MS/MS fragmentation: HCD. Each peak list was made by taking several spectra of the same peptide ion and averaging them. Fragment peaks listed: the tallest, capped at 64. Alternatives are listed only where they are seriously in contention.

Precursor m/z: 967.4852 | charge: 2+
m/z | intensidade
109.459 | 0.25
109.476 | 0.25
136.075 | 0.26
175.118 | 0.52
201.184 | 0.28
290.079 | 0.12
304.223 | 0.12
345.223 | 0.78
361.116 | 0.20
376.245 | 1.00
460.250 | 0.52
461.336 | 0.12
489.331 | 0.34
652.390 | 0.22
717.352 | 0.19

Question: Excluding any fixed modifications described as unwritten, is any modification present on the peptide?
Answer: Reportable modification: yes; an iTRAQ 8-plex tag on the N-terminus and carbamidomethylation on C6.

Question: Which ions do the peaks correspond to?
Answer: y1 = 175.118, y3 = 345.223, y4 = 460.250, y7 = 717.352, b1 = 376.245, b2 = 489.331, b3 = 652.390, a2 = 461.336, C(+57.02)E internal = 290.079, C(+57.02)EA internal = 361.116, imm(Y) = 136.075

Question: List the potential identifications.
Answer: (+304.21)-ALYYLC(+57.02)EAADDAVR
Estimated probability: 99%
Other possibilities: none

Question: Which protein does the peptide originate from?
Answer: Ferredoxin-dependent glutamate synthase 1, chloroplastic/mitochondrial (GLU1, Q9ZNZ7), residues 691 to 704.